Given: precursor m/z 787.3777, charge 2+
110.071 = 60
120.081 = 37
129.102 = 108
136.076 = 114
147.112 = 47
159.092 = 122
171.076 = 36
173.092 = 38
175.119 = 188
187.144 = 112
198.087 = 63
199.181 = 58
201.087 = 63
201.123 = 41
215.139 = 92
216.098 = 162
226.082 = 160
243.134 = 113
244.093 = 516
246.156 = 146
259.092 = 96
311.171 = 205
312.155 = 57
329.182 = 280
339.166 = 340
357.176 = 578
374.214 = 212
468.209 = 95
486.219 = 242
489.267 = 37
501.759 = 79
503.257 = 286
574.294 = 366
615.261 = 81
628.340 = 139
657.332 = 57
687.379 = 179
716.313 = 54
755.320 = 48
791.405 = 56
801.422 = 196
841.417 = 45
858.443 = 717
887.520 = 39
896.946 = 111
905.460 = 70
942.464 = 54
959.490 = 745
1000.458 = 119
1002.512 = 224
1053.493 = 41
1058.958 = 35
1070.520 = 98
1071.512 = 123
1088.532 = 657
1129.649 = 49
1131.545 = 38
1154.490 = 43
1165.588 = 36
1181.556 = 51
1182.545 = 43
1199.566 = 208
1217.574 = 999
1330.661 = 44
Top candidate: (+27.99)-NTIEETGNLAEQAR (medium); alternatively NT(+27.99)IEETGNLAEQAR (very low)
Protein: Laminin subunit gamma-1 (LAMC1, P11047); Location: 1122-1135; Species: Homo sapiens; Observed mass: 1572.741 Da
What each peak is (best match):
- 173.092: internal AE-CO
- 175.119: y1
- 187.144: internal TI-CO
- 201.087: internal AE
- 215.139: internal TI
- 216.098: a2
- 226.082: b2-H2O
- 243.134: internal IE
- 244.093: b2
- 246.156: y2
- 259.092: internal EE
- 329.182: a3
- 339.166: b3-H2O
- 357.176: b3
- 374.214: y3
- 468.209: b4-H2O
- 486.219: b4
- 503.257: y4
- 574.294: y5
- 615.261: b5
- 687.379: y6
- 716.313: b6
- 755.320: b7-H2O
- 801.422: y7
- 841.417: y8-NH3
- 858.443: y8
- 942.464: y9-NH3
- 959.490: y9
- 1000.458: b9
- 1053.493: b10-H2O
- 1070.520: y10-H2O
- 1088.532: y10
- 1199.566: y11-H2O
- 1217.574: y11
- 1330.661: y12

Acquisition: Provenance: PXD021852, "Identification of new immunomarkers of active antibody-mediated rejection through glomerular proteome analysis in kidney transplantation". Derived from Homo sapiens. Recorded for this sample: material: laser-microdissected glomeruli from FFPE kidney allograft biopsy. The digestion used trypsin. The instrument was Orbitrap Fusion Lumos.